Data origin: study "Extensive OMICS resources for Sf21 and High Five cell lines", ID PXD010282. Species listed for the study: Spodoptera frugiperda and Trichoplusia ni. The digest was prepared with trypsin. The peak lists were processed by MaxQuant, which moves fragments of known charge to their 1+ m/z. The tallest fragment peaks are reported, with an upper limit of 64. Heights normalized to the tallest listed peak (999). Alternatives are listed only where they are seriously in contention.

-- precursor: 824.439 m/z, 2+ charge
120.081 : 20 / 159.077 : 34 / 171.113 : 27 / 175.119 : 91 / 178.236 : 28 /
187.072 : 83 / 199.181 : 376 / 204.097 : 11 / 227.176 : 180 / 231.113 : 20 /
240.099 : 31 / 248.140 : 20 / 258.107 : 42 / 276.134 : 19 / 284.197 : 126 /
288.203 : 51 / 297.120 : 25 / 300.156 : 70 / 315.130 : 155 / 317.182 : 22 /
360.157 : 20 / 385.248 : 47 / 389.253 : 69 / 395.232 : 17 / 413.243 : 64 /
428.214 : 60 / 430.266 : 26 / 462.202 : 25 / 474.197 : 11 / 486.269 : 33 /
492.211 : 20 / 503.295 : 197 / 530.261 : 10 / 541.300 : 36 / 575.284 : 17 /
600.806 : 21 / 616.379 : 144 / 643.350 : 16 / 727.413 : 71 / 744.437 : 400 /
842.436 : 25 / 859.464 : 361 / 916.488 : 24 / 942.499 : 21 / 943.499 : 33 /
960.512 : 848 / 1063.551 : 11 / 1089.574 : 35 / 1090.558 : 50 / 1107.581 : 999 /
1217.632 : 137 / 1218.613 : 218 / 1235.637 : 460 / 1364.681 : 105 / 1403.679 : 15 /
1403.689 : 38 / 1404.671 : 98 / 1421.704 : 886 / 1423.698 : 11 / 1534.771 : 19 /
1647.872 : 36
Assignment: LLGEQFTDQLNTLR 0.99
Modified residues: none
Monoisotopic mass: 1646.8628 Da
Explained intensity: 95%
Bonds covered: 12 of 13
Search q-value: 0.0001
Source protein: Protein-lysine N-trimethyltransferase SMYD5 (LOC113505835, A0A7E5WW07)
Observed mass: 1646.863 Da
Stretches of unproven order: none
Peak identities:
120.081 : 20 [Imm-F] / 159.077 : 34 [internal GE-CO] / 171.113 : 27 [internal LG] / 175.119 : 91 [y1] / 178.236 : 28 [unassigned] /
187.072 : 83 [internal GE] / 199.181 : 376 [a2] / 204.097 : 11 [unassigned] / 227.176 : 180 [b2] / 231.113 : 20 [unassigned] /
240.099 : 31 [internal EQ-H2O] / 248.140 : 20 [internal QF-CO] / 258.107 : 42 [internal EQ] / 276.134 : 19 [internal QF] / 284.197 : 126 [b3] /
288.203 : 51 [y2] / 297.120 : 25 [internal GEQ-H2O] / 300.156 : 70 [internal LGE] / 315.130 : 155 [internal GEQ] / 317.182 : 22 [unassigned] /
360.157 : 20 [unassigned] / 385.248 : 47 [unassigned] / 389.253 : 69 [y3] / 395.232 : 17 [b4-H2O] / 413.243 : 64 [b4] /
428.214 : 60 [internal LGEQ] / 430.266 : 26 [unassigned] / 462.202 : 25 [internal GEQF] / 474.197 : 11 [unassigned] / 486.269 : 33 [y4-NH3] /
492.211 : 20 [internal QFTD] / 503.295 : 197 [y4] / 530.261 : 10 [unassigned] / 541.300 : 36 [b5] / 575.284 : 17 [unassigned] /
600.806 : 21 [unassigned] / 616.379 : 144 [y5] / 643.350 : 16 [unassigned] / 727.413 : 71 [y6-NH3] / 744.437 : 400 [y6] /
842.436 : 25 [y7-NH3] / 859.464 : 361 [y7] / 916.488 : 24 [unassigned] / 942.499 : 21 [y8-H2O] / 943.499 : 33 [unassigned] /
960.512 : 848 [y8] / 1063.551 : 11 [unassigned] / 1089.574 : 35 [y9-H2O] / 1090.558 : 50 [y9-NH3] / 1107.581 : 999 [y9] /
1217.632 : 137 [y10-H2O] / 1218.613 : 218 [y10-NH3] / 1235.637 : 460 [y10] / 1364.681 : 105 [y11] / 1403.679 : 15 [unassigned] /
1403.689 : 38 [y12-H2O] / 1404.671 : 98 [y12-NH3] / 1421.704 : 886 [y12] / 1423.698 : 11 [unassigned] / 1534.771 : 19 [unassigned] /
1647.872 : 36 [prec]